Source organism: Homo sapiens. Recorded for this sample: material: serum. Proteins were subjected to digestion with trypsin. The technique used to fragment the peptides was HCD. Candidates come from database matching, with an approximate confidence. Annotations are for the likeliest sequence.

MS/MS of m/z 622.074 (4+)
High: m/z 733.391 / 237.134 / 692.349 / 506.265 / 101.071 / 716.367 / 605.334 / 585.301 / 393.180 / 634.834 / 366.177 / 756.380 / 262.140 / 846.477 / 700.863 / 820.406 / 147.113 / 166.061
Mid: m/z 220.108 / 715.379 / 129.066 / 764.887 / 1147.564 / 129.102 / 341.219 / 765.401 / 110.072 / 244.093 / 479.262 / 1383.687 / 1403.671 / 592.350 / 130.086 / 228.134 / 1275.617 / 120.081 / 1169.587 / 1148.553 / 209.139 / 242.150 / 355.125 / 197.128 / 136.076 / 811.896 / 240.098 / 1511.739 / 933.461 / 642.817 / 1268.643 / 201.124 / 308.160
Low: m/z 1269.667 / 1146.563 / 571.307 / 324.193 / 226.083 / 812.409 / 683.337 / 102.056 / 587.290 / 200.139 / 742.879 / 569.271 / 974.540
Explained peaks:
m/z 147.113: y1 +K
m/z 262.140: y2 +D
m/z 393.180: y3 +M
m/z 506.265: y4 +L
m/z 605.334: y5 +V
m/z 733.391: y6 +Q
m/z 846.477: y7 +I
m/z 974.540: y8 +Q
m/z 237.134: b2 +VH
m/z 366.177: b3 +E
m/z 479.262: b4 +L
m/z 592.350: b5 +I
m/z 1169.587: b9
m/z 585.301: b9++
m/z 634.834: b10++ +V
m/z 1383.687: b11 +D
m/z 692.349: b11++
m/z 1511.739: b12 +Q
m/z 756.380: b12++
m/z 820.406: b13++ +Q
m/z 129.102: y1-H2O
m/z 130.086: y1-NH3
m/z 715.379: y6-H2O
m/z 716.367: y6-NH3
m/z 683.337: b11-H2O++
m/z 811.896: b13-NH3++
m/z 209.139: a2
m/z 200.139: internal QV-CO
m/z 228.134: internal QV
m/z 242.150: internal QI
m/z 244.093: internal DQ
m/z 341.219: internal IQV
m/z 101.071: immonium Q
m/z 102.056: immonium E
m/z 110.072: immonium H
m/z 136.076: immonium Y
Best hit: VHELIERYEVDQQIQVLMDK
Assignment confidence: near certain, 99%
Close rivals: -
Modifications: none
Explained intensity: 76%
Cleavages seen: 15 of 19
Source protein: Apolipoprotein B-100 (APOB, P04114)
Position in protein: 2341-2360
Species: Homo sapiens